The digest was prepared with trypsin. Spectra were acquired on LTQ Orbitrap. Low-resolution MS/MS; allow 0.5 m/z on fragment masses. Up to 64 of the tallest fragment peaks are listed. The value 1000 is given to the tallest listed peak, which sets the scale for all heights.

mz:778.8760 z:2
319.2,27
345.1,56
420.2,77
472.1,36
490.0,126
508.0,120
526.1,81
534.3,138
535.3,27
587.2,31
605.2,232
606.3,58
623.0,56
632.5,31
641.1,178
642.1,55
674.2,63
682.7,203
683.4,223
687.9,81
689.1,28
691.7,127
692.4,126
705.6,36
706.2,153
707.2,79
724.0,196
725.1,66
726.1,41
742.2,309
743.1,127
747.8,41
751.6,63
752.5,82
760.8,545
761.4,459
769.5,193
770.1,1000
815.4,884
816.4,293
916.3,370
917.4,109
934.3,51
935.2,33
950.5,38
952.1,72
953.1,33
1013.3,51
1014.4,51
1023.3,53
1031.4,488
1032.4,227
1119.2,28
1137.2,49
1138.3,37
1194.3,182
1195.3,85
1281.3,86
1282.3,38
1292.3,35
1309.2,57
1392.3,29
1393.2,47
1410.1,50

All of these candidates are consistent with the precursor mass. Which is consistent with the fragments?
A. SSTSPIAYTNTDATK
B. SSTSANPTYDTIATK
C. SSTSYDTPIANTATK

C

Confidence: 0.99
Fragment assignments: 319.2 y3, 420.2 y4, 534.3 y5, 605.2 y6, 815.4 y8, 916.3 y9, 1031.4 y10, 1194.3 y11, 1281.3 y12, 691.7 y13(2+), 526.1 b5, 641.1 b6, 742.2 b7, 952.1 b9, 1023.3 b10, 1137.2 b11, 587.2 y6-H2O, 1013.3 y10-H2O, 682.7 y13-H2O(2+), 345.1 b4-H2O, 508.0 b5-H2O, 623.0 b6-H2O, 724.0 b7-H2O, 934.3 b9-H2O, 1119.2 b11-H2O, 1292.3 b13-NH3, 1392.3 b14-H2O, 770.1 precursor-H2O(2+), 535.3 y5+i, 606.3 y6+i, 642.1 b6+i, 725.1 b7-H2O+i, 743.1 b7+i, 816.4 y8+i, 917.4 y9+i, 935.2 b9-H2O+i, 953.1 b9+i, 1032.4 y10+i, 1138.3 b11+i, 1195.3 y11+i, 1282.3 y12+i